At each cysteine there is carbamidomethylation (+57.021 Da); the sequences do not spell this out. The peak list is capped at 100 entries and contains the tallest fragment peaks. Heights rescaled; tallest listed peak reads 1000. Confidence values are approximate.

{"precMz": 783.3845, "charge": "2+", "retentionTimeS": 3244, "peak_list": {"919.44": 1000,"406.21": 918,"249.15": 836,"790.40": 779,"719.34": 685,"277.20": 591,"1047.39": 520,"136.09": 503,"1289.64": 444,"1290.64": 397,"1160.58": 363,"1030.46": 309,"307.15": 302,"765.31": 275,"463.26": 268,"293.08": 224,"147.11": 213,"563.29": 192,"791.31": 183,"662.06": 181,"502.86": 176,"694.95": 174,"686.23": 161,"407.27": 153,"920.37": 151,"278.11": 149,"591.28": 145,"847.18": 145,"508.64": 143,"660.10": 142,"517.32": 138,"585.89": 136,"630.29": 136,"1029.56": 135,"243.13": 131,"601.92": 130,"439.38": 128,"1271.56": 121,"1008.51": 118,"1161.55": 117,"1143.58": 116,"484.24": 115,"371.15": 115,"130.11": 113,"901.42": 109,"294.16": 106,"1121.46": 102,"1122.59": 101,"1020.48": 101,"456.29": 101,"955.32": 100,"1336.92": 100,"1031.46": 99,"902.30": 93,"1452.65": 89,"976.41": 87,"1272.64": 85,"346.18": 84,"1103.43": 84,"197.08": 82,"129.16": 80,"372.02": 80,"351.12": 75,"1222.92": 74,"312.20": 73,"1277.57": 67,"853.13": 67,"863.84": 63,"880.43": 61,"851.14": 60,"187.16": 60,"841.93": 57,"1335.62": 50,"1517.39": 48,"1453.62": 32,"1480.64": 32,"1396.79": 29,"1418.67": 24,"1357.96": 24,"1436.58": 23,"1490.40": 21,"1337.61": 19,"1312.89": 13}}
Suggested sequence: IYELQEAGAQGVCK
Confidence in the match: firm
Other possibilities: none close
Mods: only the fixed ones
Formula: C67H108N18O23S
Calculated monoisotopic mass: 1564.7555 Da
Precursor mass error: -0.7 ppm
Matched intensity: 64%
Cleavages seen: 11 of 13
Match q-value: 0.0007
Protein's organism: Danio rerio
Cleavage: one end was not made by the enzyme
Order not fixed by the main ion series: G8-A9, G11-V12
Annotated peaks: 129.16 is y1-H2O, 130.11 is y1-NH3, 136.09 is imm(Y), 147.11 is y1, 249.15 is a2, 277.20 is b2, 307.15 is y2, 406.21 is y3 or b3, 463.26 is y4, 591.28 is y5, 630.29 is b5-NH3, 719.34 is y7, 790.40 is y8, 791.31 is y8 iso1, 901.42 is y9-H2O, 919.44 is y9, 920.37 is y9 iso1, 1029.56 is y10-H2O, 1030.46 is y10-NH3, 1031.46 is y10-NH3 iso1, 1047.39 is y10, 1103.43 is b10, 1143.58 is b11-NH3 or y11-NH3, 1160.58 is y11, 1161.55 is y11 iso1, 1289.64 is y12, 1290.64 is y12 iso1, 1452.65 is y13, 1453.62 is y13 iso1

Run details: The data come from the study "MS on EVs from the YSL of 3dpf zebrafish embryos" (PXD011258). The sample was taken from Danio rerio. Experimental condition: material: extracellular vesicles. The enzyme used for digestion was trypsin. Acquisition: HCD on LTQ Orbitrap. Fragment tolerance: 0.5 m/z.